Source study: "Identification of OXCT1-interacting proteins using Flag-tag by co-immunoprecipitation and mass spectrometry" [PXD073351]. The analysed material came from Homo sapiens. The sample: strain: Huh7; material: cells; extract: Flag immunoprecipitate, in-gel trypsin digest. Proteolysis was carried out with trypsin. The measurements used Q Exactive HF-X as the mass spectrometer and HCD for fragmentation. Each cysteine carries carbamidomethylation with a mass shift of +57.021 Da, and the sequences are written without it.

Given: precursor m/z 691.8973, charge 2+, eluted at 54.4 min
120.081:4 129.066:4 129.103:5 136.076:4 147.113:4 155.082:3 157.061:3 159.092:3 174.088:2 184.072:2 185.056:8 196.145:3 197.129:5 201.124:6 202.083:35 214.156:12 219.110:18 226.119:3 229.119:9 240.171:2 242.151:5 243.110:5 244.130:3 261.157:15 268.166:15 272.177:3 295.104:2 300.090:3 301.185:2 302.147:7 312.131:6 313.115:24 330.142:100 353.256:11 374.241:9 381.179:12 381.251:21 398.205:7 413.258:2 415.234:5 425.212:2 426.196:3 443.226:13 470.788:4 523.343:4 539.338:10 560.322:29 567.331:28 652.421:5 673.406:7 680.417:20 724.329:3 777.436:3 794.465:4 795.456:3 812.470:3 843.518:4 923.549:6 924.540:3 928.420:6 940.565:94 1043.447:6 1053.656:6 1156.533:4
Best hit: SNQIPGLIWINK (99%)
Modifications: none
Calculated monoisotopic mass: 1381.7718 Da
Intensity explained: 76%
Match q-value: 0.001
Source protein: Interferon regulatory factor 1 (IRF1, P10914)
Residues: 18-29
Measured neutral mass: 1381.780 Da
Order not shown by the fragments: S1-N2, G6-L7
Peak labels:
m/z 129.103: y_1-H2O
m/z 147.113: y_1
m/z 155.082: int(PG)
m/z 159.092: imm. W
m/z 174.088: a_2
m/z 184.072: b_2-H2O
m/z 185.056: b_2-NH3
m/z 202.083: b_2
m/z 214.156: int(QI-CO)
m/z 242.151: int(QI)
m/z 243.110: int(NQ)
m/z 244.130: y_2-NH3
m/z 261.157: y_2
m/z 268.166: int(IPG)
m/z 302.147: a_3
m/z 312.131: b_3-H2O
m/z 313.115: b_3-NH3
m/z 330.142: b_3
m/z 374.241: y_3
m/z 381.251: int(IPGL)
m/z 413.258: int(LIW)
m/z 415.234: a_4
m/z 425.212: b_4-H2O
m/z 426.196: b_4-NH3
m/z 443.226: b_4
m/z 470.788: y_8^2+
m/z 560.322: y_4
m/z 567.331: int(PGLIW)
m/z 673.406: y_5
m/z 680.417: int(PGLIWI)
m/z 843.518: y_7
m/z 940.565: y_8
m/z 1053.656: y_9